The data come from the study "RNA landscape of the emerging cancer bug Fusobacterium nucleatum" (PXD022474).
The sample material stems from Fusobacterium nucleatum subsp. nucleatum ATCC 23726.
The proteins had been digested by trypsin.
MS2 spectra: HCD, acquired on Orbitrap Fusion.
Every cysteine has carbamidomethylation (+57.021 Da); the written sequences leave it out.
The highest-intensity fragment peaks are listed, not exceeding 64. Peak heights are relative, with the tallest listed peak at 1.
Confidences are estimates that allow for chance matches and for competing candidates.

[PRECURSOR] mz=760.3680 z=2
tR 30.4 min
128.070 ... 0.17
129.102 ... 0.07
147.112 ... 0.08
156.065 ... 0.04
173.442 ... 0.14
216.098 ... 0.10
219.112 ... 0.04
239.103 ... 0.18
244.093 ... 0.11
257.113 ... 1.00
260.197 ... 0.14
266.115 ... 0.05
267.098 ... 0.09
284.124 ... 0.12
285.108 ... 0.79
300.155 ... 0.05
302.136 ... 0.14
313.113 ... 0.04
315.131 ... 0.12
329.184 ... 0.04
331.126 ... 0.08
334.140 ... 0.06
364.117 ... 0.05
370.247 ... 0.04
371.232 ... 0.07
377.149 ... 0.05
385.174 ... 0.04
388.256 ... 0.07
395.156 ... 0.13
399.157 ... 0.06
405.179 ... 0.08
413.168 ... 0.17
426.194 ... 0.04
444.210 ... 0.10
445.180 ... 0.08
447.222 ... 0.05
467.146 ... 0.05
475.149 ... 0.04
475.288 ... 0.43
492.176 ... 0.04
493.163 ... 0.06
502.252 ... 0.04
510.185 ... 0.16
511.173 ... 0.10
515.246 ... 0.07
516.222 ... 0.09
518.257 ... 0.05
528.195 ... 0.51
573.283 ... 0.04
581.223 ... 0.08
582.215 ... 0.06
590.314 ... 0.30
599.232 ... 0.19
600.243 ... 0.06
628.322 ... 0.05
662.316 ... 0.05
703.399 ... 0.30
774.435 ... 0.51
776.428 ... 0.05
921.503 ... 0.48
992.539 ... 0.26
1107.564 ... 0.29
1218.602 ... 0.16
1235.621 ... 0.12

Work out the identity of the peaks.
128.070 is a1, 129.102 is y1-H2O, 147.112 is y1, 156.065 is b1, 216.098 is int. SQ, 219.112 is int. AF, 244.093 is int. QD, 257.113 is a2, 260.197 is y2, 267.098 is b2-H2O, 285.108 is b2, 300.155 is int. ALD, 313.113 is int. DSQ-H2O, 315.131 is int. QDA, 329.184 is int. SQL, 331.126 is int. DSQ, 334.140 is int. DAF, 370.247 is y3-H2O, 371.232 is y3-NH3, 385.174 is a3, 388.256 is y3, 395.156 is b3-H2O, 405.179 is int. DAFA, 413.168 is b3, 444.210 is int. LDSQ, 447.222 is int. FALD, 475.288 is y4, 510.185 is b4-H2O, 511.173 is b4-NH3, 528.195 is b4, 573.283 is y5-NH3, 581.223 is b5-H2O, 590.314 is y5, 599.232 is b5, 703.399 is y6, 774.435 is y7, 921.503 is y8, 992.539 is y9, 1107.564 is y10, 1218.602 is y11-NH3, 1235.621 is y11

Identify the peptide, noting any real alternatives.
[+26.0157]-EEQDAFALDSQLK
Confidence: 90%

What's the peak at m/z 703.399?
The ion y6 accounts for m/z 703.399: the last 6 residues (LDSQLK), charge 1+.